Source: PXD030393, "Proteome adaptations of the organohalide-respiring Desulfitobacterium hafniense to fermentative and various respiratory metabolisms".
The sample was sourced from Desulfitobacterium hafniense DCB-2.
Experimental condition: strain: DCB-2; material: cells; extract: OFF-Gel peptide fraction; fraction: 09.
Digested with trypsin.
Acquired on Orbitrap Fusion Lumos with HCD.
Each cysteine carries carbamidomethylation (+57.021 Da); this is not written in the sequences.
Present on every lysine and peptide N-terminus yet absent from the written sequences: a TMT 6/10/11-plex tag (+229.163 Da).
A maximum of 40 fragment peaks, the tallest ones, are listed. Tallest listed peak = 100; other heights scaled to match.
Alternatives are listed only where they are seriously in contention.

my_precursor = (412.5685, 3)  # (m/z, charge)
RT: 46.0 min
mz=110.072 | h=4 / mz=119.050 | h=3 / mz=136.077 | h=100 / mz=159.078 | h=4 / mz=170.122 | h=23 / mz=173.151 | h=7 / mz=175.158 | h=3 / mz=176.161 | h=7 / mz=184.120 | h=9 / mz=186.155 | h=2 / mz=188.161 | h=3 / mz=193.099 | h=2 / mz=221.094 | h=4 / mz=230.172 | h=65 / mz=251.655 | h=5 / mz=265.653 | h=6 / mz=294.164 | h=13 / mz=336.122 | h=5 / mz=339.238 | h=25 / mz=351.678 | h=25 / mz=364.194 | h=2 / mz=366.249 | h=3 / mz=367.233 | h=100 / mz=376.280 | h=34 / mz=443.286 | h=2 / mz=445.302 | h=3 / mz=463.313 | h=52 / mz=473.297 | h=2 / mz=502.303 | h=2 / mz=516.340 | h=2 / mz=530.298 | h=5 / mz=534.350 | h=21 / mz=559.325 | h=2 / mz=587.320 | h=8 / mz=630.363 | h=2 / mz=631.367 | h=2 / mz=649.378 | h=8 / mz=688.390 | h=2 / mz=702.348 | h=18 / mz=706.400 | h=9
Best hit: HYGDASK
Match confidence: 0.99
Also possible: none
Mods: only the fixed ones
Theoretical neutral mass: 1234.6712 Da
Species: Desulfitobacterium hafniense
Stretches of unproven order: none
Ion assignments:
mz=110.072 | h=4 | id=immonium H / mz=119.050 | h=3 | id=? / mz=136.077 | h=100 | id=immonium Y / mz=159.078 | h=4 | id=int AS / mz=170.122 | h=23 | id=? / mz=173.151 | h=7 | id=? / mz=175.158 | h=3 | id=? / mz=176.161 | h=7 | id=? / mz=184.120 | h=9 | id=b1(2+) / mz=186.155 | h=2 | id=? / mz=188.161 | h=3 | id=? / mz=193.099 | h=2 | id=int YG-CO / mz=221.094 | h=4 | id=int YG / mz=230.172 | h=65 | id=tag ion / mz=251.655 | h=5 | id=? / mz=265.653 | h=6 | id=b2(2+) / mz=294.164 | h=13 | id=b3(2+) / mz=336.122 | h=5 | id=int YGD / mz=339.238 | h=25 | id=a1 / mz=351.678 | h=25 | id=b4(2+) / mz=364.194 | h=2 | id=? / mz=366.249 | h=3 | id=? / mz=367.233 | h=100 | id=b1 / mz=376.280 | h=34 | id=y1 / mz=443.286 | h=2 | id=? / mz=445.302 | h=3 | id=y2-H2O / mz=463.313 | h=52 | id=y2 / mz=473.297 | h=2 | id=? / mz=502.303 | h=2 | id=a2 / mz=516.340 | h=2 | id=y3-H2O / mz=530.298 | h=5 | id=b2 / mz=534.350 | h=21 | id=y3 / mz=559.325 | h=2 | id=a3 / mz=587.320 | h=8 | id=b3 / mz=630.363 | h=2 | id=? / mz=631.367 | h=2 | id=y4-H2O / mz=649.378 | h=8 | id=y4 / mz=688.390 | h=2 | id=y5-H2O / mz=702.348 | h=18 | id=b4 / mz=706.400 | h=9 | id=y5